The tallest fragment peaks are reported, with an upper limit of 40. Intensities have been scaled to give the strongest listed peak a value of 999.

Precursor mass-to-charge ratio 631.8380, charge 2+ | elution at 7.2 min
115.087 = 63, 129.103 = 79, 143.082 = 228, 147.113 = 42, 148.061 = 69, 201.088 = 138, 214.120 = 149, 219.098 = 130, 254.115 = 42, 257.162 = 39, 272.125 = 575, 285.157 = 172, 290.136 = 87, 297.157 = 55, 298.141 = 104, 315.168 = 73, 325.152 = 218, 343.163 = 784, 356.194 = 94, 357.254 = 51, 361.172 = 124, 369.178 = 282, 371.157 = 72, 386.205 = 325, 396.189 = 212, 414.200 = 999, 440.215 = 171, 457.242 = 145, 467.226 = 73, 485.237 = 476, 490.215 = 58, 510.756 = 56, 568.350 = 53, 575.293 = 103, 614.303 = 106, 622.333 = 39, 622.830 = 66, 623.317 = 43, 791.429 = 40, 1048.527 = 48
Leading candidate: ITEQTKVDSNK
Conf.: good, 90%
Elemental formula: C52H91N15O21 | Precursor error: +8.0 ppm | Share of listed intensity explained: 6% | From protein: Flagellar hook-associated protein 2 (DVU_0863, Q72DR6) | Location: 290-300 | Protein's organism: Nitratidesulfovibrio vulgaris | Observed mass: 1261.661 Da
Peaks accounted for: y(1)+ +K at 147.113, y(7)+ at 791.429, y(9)+ +EQ at 1048.527, y(10)++ +T at 575.293, y(1)-H2O+ at 129.103, precursor-H2O++ at 622.830, precursor-NH3++ at 623.317

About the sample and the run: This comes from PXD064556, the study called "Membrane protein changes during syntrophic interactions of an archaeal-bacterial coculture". The study's record names Nitratidesulfovibrio vulgaris str. Hildenborough and Methanococcus maripaludis S2. Experimental condition: material: whole cells; medium: CCMA medium, anaerobic, 37 °C; time: stationary phase. The protease used was trypsin. Precursors were fragmented using HCD; instrument: Orbitrap Exploris 480.